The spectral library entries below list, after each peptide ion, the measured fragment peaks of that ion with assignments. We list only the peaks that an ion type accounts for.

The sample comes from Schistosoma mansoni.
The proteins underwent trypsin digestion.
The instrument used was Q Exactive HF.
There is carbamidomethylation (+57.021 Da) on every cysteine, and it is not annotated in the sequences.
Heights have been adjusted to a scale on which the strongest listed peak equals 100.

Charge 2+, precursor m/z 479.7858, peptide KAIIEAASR
[84.045, 4] [immonium E-18]
[84.081, 100] [immonium K-17]
[86.097, 25] [immonium L/I]
[175.119, 10] [y1]
[182.128, 5] [b2-18]
[183.112, 4] [b2-17]
[200.139, 5] [b2]
[295.213, 4] [b3-18]
[313.224, 3] [b3]
[404.225, 16] [y4]
[533.268, 35] [y5]
[646.350, 69] [y6]
[759.434, 77] [y7]
[830.471, 69] [y8]
P(correct): 99%

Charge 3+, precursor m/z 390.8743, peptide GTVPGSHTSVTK
[84.081, 52] [immonium K-17]
[110.071, 17] [immonium H]
[127.086, 9] [internal PG-28]
[129.102, 52] [y1-18]
[131.081, 27] [a2]
[141.065, 27] [b2-18]
[147.112, 49] [y1]
[155.081, 16] [internal PG]
[159.076, 21] [b2]
[230.149, 12] [a3]
[240.134, 32] [b3-18]
[248.160, 35] [y2]
[379.172, 12] [internal PGSH]
[408.713, 11] [y8^2+]
[434.260, 17] [y4]
[480.221, 11] [internal PGSHT]
[535.307, 27] [y5]
[654.360, 6] [y6-18]
[672.365, 15] [y6]
[759.400, 19] [y7]
[798.411, 14] [y8-18]
[816.420, 100] [y8]
[895.461, 22] [y9-18]
[913.470, 69] [y9]
P(correct): 99%

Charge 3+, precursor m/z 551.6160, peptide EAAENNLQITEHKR
[173.092, 43] [a2]
[175.119, 27] [y1]
[183.076, 19] [b2-18]
[201.087, 27] [b2]
[226.082, 5] [internal EN-18]
[229.093, 21] [internal NN]
[242.150, 6] [internal LQ]
[244.092, 12] [internal EN]
[254.113, 7] [b3-18]
[303.214, 20] [y2]
[342.177, 8] [internal NNL]
[429.171, 6] [internal AENN]
[440.273, 29] [y3]
[569.317, 13] [y4]
[670.362, 86] [y5]
[783.445, 100] [y6]
[893.495, 8] [y7-18]
[894.482, 11] [y7-17]
[911.501, 92] [y7]
[1024.587, 14] [y8]
[1138.621, 6] [y9]
P(correct): 99%

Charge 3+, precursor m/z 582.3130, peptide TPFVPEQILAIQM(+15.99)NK
[84.044, 12] [immonium E-18]
[84.081, 9] [immonium K-17]
[86.097, 100] [immonium L/I]
[101.071, 11] [immonium Q]
[120.081, 12] [immonium F]
[129.102, 20] [y1-18]
[130.086, 6] [y1-17]
[147.113, 11] [y1]
[344.194, 5] [y3-64]
[346.175, 7] [b3]
[355.160, 9] [internal PEQ]
[445.244, 14] [b4]
[649.333, 4] [y5]
[656.369, 8] [y6-64]
[720.370, 18] [y6]
[799.396, 5] [b7]
[833.448, 4] [y7]
P(correct): 99%